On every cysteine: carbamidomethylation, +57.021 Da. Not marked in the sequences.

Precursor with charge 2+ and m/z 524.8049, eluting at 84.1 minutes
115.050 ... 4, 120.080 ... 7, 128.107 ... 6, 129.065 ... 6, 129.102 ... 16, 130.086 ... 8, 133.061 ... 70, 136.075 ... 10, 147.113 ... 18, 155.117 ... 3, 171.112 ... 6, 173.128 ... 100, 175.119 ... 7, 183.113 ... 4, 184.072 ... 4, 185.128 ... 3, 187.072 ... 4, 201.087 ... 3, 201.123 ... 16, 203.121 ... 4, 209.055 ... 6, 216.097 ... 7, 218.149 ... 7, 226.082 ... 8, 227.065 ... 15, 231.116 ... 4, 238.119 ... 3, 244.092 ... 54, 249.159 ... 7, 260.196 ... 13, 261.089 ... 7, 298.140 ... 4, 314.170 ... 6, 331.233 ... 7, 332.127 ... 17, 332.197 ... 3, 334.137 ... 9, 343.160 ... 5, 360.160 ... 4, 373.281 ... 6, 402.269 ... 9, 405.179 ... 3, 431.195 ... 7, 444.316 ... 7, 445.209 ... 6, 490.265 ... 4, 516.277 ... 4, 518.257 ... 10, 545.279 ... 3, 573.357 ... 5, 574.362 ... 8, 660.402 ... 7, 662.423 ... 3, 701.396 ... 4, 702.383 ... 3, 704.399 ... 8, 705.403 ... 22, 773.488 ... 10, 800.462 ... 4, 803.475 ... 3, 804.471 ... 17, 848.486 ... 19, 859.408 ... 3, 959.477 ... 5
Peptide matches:
1. TVGEFIALAK [99%]
Modified residues: none
Error: -1.1 ppm
Bond coverage: 6 of 9
Assigned peaks: 147.113 -> y1, 218.149 -> y2, 331.233 -> y3, 402.269 -> y4, 662.423 -> y6, 848.486 -> y8, 201.123 -> b2, 129.102 -> y1-H2O, 130.086 -> y1-NH3, 183.113 -> b2-H2O, 173.128 -> a2, 332.197 -> internal FIA, 334.137 -> internal GEF, 120.080 -> imm F
Likely co-fragmented peptide: DQVMEALLK (2+, m/z 523.78): 244.092 -> b2, 260.196 -> y2, 343.160 -> b3, 373.281 -> y3, 444.316 -> y4, 573.357 -> y5, 704.399 -> y6

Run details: Biological source: Cupriavidus metallidurans CH34. Sample details: medium: Tris-buffered mineral salt medium with sodium gluconate. The proteins had been digested by trypsin. Fragmentation by HCD; spectra measured on Orbitrap Exploris 480.